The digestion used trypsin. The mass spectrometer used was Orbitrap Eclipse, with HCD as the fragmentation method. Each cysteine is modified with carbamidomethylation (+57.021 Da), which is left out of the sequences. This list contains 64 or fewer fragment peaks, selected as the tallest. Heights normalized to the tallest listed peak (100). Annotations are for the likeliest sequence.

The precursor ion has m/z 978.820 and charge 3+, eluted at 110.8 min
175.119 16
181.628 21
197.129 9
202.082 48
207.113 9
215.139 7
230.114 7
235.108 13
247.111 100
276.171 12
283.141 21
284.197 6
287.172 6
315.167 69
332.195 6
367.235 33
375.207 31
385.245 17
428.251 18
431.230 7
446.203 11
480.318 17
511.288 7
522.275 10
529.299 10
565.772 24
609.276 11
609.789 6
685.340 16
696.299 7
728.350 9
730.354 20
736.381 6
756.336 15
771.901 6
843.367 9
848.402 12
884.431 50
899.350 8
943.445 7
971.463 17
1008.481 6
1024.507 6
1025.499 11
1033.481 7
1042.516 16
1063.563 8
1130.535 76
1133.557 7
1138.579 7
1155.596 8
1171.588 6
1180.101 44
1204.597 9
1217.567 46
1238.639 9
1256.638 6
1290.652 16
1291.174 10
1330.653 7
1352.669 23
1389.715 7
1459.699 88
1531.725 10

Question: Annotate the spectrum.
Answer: 247.111 (y2+), 375.207 (y3+), 522.275 (y4+), 685.340 (y5+), 848.402 (y6+), 1033.481 (y8+), 1130.535 (y9+), 565.772 (y9++), 1217.567 (y10+), 1330.653 (y11+), 1531.725 (y13+), 202.082 (b2+), 315.167 (b3+), 428.251 (b4+), 529.299 (b5+), 943.445 (b9+), 1042.516 (b10+), 1155.596 (b11+), 511.288 (b5-H2O+), 1024.507 (b10-H2O+), 1025.499 (b10-NH3+), 1138.579 (b11-NH3+), 1238.639 (b12-H2O+), 287.172 (a3+), 197.129 (int. LT-H2O), 207.113 (int. FS-CO), 215.139 (int. LT), 230.114 (int. TQ), 235.108 (int. FS), 276.171 (int. FK), 283.141 (int. PGQ), 446.203 (int. PGQY), 756.336 (int. PGQYYF)

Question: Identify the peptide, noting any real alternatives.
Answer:
  SNLLTQDNGVLTFSNLSPGQYYFKPM (confidence 0.99)

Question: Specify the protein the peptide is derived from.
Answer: Nodal modulator 1 (LOC100752363, A0A3L7HFY2), residues 899 to 924.

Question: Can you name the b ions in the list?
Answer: b2, b3, b4, b5, b9, b10 and b11.

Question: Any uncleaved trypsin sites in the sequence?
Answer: No, none.